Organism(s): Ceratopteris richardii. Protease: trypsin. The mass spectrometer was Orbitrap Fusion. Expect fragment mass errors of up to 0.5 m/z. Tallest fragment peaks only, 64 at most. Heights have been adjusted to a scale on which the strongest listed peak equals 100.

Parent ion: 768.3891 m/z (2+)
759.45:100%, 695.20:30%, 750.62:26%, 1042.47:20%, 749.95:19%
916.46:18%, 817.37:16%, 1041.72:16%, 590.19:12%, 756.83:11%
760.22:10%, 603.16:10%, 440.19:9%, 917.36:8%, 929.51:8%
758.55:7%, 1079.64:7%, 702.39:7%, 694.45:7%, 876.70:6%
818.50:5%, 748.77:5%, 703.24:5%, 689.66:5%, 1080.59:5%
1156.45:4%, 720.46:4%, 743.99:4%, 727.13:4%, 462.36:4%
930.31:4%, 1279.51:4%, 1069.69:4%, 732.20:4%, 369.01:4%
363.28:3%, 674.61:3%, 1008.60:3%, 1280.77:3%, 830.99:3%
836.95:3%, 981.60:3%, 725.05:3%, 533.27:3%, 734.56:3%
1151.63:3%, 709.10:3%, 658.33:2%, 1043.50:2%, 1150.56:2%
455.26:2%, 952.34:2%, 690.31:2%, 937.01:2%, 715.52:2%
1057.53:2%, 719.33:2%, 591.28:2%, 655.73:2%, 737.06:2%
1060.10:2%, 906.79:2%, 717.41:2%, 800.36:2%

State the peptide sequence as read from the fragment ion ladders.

The precursor at m/z 768.3891 with charge 2+ has a neutral mass of 1534.764 Da.

y series from the C-terminal end, starting value H2O + H+ (19.018):
y(n) 363.28: +344.26 = a gap, not read here
y(n) 462.36: +99.08 = V
y(n) 533.27: +70.91 = A
y(n) 590.19: +56.92 = G
y(n) 817.37: +227.18 = a gap that could be A + R, or K/Q + V, or L/I + N
y(n) 916.46: +99.09 = V
y(n) 1079.64: +163.18 = Y
y(n) 1150.56: +70.92 = A
y(n) 1279.51: +128.95 = E
Last y ion to whole peptide (MH+): 256.26 = possibly K/Q + K/Q

Reading, N- to C-terminus: [256.26 Da]EAYV[227.18 Da]GAV[344.26 Da] (unresolved stretches are given as masses).

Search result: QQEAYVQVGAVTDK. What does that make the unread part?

Gap 256.26 -> QQ (256.117)
Gap 227.18 -> QV (227.127)
Gap 344.26 -> TDK (344.170)
The peptide's calculated mass is 1534.763 Da.

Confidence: very strong
Fragment annotation: 363.28 y3; 369.01 b3-NH3; 440.19 b4-NH3; 462.36 y4; 533.27 y5; 590.19 y6; 591.28 y6 iso1; 603.16 b5-NH3; 702.39 b6-NH3; 719.33 b6; 759.45 p-H2O++; 800.36 y8-NH3; 817.37 y8; 818.50 y8 iso1; 916.46 y9; 917.36 y9 iso1; 929.51 b8-NH3; 930.31 b8-NH3 iso1; 1057.53 b10-NH3; 1079.64 y10; 1080.59 y10 iso1; 1150.56 y11; 1156.45 b11-NH3; 1279.51 y12